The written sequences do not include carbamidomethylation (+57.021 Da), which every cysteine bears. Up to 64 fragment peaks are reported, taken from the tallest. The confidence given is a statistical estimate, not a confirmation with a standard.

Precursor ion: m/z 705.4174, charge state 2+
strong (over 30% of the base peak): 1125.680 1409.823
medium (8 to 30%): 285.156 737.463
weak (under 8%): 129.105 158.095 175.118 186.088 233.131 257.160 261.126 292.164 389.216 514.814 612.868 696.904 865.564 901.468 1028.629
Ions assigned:
- 175.12: y1
- 737.46: y7
- 865.56: y8
- 1028.63: y9
- 514.81: y9^2+
- 1125.68: y10
- 612.87: y11^2+
- 186.09: b2
- 285.16: b3
- 158.10: a2
- 257.16: a3
- 696.90: parent-17^2+
- 1409.82: parent
- 233.13: int(PY-28)
- 261.13: int(PY)
- 292.16: int(YK)
- 389.22: int(PYK)
Assignment: NAVPYKPIPGVVR, probability 99%
Mods: none | Elemental formula: C66H108N18O16 | Calculated mass: 1408.8191 Da | Precursor mass error: +0.8 ppm | Share of listed intensity explained: 99% | Backbone bonds with an ion: 6 of 12 | Observed mass: 1408.820 Da

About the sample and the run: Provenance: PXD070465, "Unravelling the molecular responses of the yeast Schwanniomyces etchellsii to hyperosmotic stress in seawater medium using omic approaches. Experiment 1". Sample conditions: organism: Schwanniomyces etchellsii; strain: CECT 11406; material: yeast cells. Peptides were produced with trypsin as the protease. Mass spectrometer: TripleTOF 6600+.